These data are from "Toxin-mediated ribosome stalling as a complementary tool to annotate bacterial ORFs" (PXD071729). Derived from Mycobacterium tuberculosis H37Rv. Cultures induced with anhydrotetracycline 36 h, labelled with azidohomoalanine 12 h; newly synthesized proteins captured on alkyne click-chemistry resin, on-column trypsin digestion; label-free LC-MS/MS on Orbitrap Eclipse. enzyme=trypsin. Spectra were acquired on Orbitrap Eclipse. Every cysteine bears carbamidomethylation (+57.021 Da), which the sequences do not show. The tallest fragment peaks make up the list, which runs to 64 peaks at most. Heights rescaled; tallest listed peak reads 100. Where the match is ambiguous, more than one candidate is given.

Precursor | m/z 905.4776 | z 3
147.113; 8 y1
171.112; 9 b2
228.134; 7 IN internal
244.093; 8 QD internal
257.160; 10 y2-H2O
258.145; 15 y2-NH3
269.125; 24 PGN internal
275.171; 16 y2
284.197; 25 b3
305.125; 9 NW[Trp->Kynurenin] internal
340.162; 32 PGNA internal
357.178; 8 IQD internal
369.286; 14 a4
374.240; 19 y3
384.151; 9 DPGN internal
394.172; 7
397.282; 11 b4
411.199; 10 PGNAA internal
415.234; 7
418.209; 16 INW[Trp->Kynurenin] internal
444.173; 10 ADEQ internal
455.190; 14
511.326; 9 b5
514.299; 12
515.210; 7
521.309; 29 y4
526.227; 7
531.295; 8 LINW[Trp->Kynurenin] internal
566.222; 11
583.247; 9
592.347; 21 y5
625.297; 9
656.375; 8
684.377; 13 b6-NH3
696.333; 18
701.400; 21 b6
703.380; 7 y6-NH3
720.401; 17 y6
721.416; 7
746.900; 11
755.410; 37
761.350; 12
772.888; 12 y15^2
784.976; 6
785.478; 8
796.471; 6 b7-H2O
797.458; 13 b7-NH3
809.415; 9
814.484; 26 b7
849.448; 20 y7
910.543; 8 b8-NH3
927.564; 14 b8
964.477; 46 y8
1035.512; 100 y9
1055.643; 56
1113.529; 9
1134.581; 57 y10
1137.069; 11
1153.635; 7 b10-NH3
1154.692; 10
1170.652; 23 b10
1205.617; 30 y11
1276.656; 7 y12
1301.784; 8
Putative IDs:
#1 IGLINW[Trp->Kynurenin]LIQDPGNAAVADEQAFVQK - 90%
Modifications: oxidation to kynurenine on W6
Formula: C122H192N32O38
Monoisotopic mass: 2713.4075 Da
Precursor mass error: +1.3 ppm
Share of listed intensity explained: 72%
Organism: Mycobacterium tuberculosis